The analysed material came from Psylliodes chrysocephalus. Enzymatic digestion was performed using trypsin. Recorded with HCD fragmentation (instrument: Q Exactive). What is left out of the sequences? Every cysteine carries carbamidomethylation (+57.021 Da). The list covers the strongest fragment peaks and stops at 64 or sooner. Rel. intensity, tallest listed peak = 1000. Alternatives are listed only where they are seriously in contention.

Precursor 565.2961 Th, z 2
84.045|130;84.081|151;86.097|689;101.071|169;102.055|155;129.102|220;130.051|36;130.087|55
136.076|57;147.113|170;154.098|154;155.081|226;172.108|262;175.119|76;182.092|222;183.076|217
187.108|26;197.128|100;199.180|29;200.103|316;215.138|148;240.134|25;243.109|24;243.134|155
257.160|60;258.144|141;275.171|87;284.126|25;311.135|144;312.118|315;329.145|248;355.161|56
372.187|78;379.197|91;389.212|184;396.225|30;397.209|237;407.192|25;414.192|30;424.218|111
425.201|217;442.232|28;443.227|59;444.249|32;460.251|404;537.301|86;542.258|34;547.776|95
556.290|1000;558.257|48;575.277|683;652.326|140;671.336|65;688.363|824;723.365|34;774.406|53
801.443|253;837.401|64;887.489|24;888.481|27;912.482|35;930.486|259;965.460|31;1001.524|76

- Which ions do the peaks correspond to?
  147.113: y1, 275.171: y2, 389.212: y3, 460.251: y4, 575.277: y5, 688.363: y6, 801.443: y7, 930.486: y8, 1001.524: y9, 200.103: b2, 329.145: b3, 442.232: b4, 129.102: y1-H2O, 130.087: y1-NH3, 257.160: y2-H2O, 258.144: y2-NH3, 372.187: y3-NH3, 443.227: y4-NH3, 558.257: y5-NH3, 671.336: y6-NH3, 912.482: y8-H2O, 182.092: b2-H2O, 183.076: b2-NH3, 311.135: b3-H2O, 312.118: b3-NH3, 424.218: b4-H2O, 425.201: b4-NH3, 537.301: b5-H2O, 652.326: b6-H2O, 723.365: b7-H2O, 837.401: b8-H2O, 965.460: b9-H2O, 101.071: a1, 172.108: a2, 556.290: precursor-H2O++, 215.138: internal EI-CO, 243.109: internal NQ, 243.134: internal EI, 84.045: imm E-H2O, 84.081: imm K-NH3, 86.097: imm L/I, 102.055: imm E

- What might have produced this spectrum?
  QAEILDANQK
Probability correct: 99%
Competing matches: -

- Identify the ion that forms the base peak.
  Ion: precursor-H2O++. m/z: 556.290. Corresponds to the whole peptide after loss of water.

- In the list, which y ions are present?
  y1, y2, y3, y4, y5, y6, y7, y8 and y9.

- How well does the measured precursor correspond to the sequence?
  Error in ppm: +0.1 (calculated m/z 565.2960).